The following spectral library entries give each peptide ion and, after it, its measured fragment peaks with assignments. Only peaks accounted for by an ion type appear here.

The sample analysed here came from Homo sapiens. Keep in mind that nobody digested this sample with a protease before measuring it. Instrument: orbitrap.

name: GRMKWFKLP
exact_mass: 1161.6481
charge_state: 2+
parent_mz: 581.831
peaks:
  116.071: 58  # y_1
  120.081: 51  # imm F
  159.092: 10  # imm W
  197.103: 13  # b_2-NH3
  214.130: 15  # b_2
  229.155: 23  # y_2
  403.710: 6  # b_6^2
  473.266: 16  # b_4
  631.348: 19  # a_5
  641.331: 11  # b_5-H2O
  642.314: 7  # b_5-NH3
  659.343: 19  # b_5
  778.418: 73  # a_6
  806.411: 45  # b_6
  934.508: 88  # b_7
  1019.597: 57  # a_8
  1029.581: 100  # b_8-H2O
  1047.590: 40  # b_8
How sure: confident

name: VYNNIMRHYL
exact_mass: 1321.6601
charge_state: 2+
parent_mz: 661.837
peaks:
  110.071: 16  # imm H
  132.102: 2  # y_1
  136.076: 100  # imm Y
  229.093: 5  # int NN
  235.144: 32  # a_2
  263.140: 9  # b_2
  273.135: 3  # int HY-CO
  278.114: 8  # int YN
  295.166: 5  # y_2
  301.130: 5  # int HY
  342.177: 3  # int NNI
  377.182: 3  # b_3
  392.156: 3  # int YNN
  432.224: 7  # y_3
  491.225: 3  # b_4
  515.276: 2  # int NIMR
  588.326: 7  # y_4
  702.338: 2  # y_5-NH3
  719.366: 24  # y_5
  832.450: 11  # y_6
  863.456: 2  # a_7
  874.424: 3  # b_7-NH3
  891.451: 13  # b_7
  946.493: 20  # y_7
  1000.514: 14  # a_8
  1011.481: 2  # b_8-NH3
  1028.509: 8  # b_8
  1043.509: 13  # y_8-NH3
  1060.536: 51  # y_8
  1206.574: 5  # y_9-NH3
  1223.599: 20  # y_9
How sure: confident